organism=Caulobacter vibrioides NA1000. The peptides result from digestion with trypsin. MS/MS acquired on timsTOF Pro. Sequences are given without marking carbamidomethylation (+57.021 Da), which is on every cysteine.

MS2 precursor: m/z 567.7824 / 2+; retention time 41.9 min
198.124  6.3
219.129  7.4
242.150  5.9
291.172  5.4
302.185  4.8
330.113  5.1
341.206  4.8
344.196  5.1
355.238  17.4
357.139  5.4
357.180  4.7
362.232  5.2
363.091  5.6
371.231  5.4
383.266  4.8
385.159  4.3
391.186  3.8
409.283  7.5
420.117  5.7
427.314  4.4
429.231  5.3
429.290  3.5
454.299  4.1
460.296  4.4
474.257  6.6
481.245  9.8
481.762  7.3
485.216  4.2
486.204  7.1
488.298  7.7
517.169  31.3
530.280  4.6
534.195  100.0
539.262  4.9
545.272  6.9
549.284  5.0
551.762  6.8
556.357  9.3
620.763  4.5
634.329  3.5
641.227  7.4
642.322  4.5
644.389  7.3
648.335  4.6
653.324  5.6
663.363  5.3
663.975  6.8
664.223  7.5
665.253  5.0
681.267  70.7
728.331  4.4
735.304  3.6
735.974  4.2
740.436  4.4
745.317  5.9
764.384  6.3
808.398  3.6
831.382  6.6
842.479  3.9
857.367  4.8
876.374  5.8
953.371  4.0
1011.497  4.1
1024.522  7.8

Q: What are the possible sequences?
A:
* AAVIVFPGSNC (confidence 0.99)

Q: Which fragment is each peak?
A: b3 = 242.150, internal-VFP = 344.196, b4 = 355.238, y3-NH3 = 363.091, internal-AVIV = 383.266, y4-NH3 = 420.117, b5 = 454.299, y5-NH3 = 517.169, y5 = 534.195, y6 = 681.267, b9 = 842.479

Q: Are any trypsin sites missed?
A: It has none.

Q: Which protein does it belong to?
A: Phosphoribosylformylglycinamidine synthase subunit PurQ (purQ, Q9A5F3), residues 3 to 13.

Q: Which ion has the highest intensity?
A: m/z 534.195 = y5; the last 5 residues (PGSNC), charge 1+.

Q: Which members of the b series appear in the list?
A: b3, b4, b5 and b9.